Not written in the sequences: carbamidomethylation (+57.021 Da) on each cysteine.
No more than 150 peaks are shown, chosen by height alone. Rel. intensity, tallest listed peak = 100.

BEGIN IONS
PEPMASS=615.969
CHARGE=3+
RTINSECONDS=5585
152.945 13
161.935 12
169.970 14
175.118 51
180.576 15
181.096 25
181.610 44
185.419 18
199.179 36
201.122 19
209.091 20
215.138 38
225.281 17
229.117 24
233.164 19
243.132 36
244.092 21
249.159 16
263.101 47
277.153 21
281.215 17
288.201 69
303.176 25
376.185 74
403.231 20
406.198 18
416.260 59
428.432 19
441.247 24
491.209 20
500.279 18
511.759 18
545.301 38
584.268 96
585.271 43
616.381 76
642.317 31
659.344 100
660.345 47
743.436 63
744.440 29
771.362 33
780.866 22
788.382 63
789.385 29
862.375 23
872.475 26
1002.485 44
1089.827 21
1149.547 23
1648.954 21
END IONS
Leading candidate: (pyro)-QPIFDLFDVENEIQR
Assignment confidence: 99%
Molecular formula: C84H124N20O27
Calculated mass: 1844.8945 Da
Matched intensity: 58%
Backbone bonds with an ion: 10 of 14
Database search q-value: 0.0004
Order not fixed by the main ion series: Q1-P2, I3-D5, D8-V9
Fragment ions: 659.34 = y(5), 584.27 = b(5), 376.19 = internal IFD, 788.38 = y(6), 416.26 = y(3), 175.12 = y(1), 263.10 = internal FD, 660.35 = y(5) iso1, 1002.49 = y(8), 585.27 = b(5) iso1, 215.14 = internal EI-28, 545.30 = y(4), 243.13 = internal EI, 771.36 = y(6)-17, 642.32 = y(5)-17, 789.39 = y(6) iso1, 303.18 = y(2), 181.10 = a(2), 229.12 = internal DL, 1149.55 = y(9), 244.09 = internal EN, 209.09 = b(2), 491.21 = internal DLFD, 201.12 = internal DL-28

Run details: Proteins were cut into peptides with trypsin. The instrument in this experiment was Orbitrap Fusion Lumos; ions were fragmented by HCD.